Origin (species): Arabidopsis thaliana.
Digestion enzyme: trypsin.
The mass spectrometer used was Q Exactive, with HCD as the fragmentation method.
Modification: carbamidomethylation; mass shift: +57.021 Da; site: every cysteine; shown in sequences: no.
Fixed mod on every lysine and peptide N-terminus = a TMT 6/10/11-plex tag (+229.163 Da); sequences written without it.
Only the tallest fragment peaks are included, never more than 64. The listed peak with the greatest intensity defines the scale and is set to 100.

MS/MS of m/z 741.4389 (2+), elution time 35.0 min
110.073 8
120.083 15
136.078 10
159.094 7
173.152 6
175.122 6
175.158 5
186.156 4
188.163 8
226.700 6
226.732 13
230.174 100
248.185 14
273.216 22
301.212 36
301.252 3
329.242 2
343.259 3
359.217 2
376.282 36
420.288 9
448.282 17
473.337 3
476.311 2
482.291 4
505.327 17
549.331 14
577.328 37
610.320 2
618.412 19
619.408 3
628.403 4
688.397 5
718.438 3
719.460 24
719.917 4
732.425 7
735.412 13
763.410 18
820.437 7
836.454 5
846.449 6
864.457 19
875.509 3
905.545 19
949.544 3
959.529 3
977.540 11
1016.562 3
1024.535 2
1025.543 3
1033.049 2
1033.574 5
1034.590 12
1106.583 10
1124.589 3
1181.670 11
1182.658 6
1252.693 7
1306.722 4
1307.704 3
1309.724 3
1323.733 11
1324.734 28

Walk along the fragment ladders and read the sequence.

With a charge of 2+, the precursor at m/z 741.4389 amounts to 1480.863 Da as a neutral molecule.

y series, read from the C-terminus, starting from water plus a proton (19.018):
y1 376.282: +357.264 = K(+229.16)
y2 505.327: +129.045 = E
y3 618.412: +113.085 = L/I
y4 719.460: +101.048 = T
y5 905.545: +186.085 = W
y6 1034.590: +129.045 = E
y7 1181.670: +147.080 = F
Delta mass, final y ion to intact peptide (MH+): 300.20 = A with the terminal +229.16

b series, N-terminal end first, starting from the mass of a proton (1.007):
b1 301.212: +300.205 = A with the terminal +229.16
b2 448.282: +147.070 = F
b3 577.328: +129.046 = E
b4 763.410: +186.082 = W
b5 864.457: +101.047 = T
b6 977.540: +113.083 = L/I
b7 1106.583: +129.043 = E
Last b ion to MH+ minus water: 357.28 = K(+229.16)

Answer: the peptide is AFEWTLEK, with calculated mass 1480.833 Da. The mass differences alone cannot distinguish L from I.

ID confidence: 0.99
Fragment assignments:
120.083 → Imm-F
159.094 → Imm-W
230.174 → cleaved tag
273.216 → a1+
301.212 → b1+
376.282 → y1+
420.288 → a2+
448.282 → b2+
505.327 → y2+
549.331 → a3+
577.328 → b3+
618.412 → y3+
619.408 → y3+ iso1
719.460 → y4+
732.425 → parent-H2O++
735.412 → a4+
763.410 → b4+
836.454 → a5+
846.449 → b5-H2O+
864.457 → b5+
905.545 → y5+
949.544 → a6+
959.529 → b6-H2O+
977.540 → b6+
1034.590 → y6+
1106.583 → b7+
1181.670 → y7+
1182.658 → y7+ iso1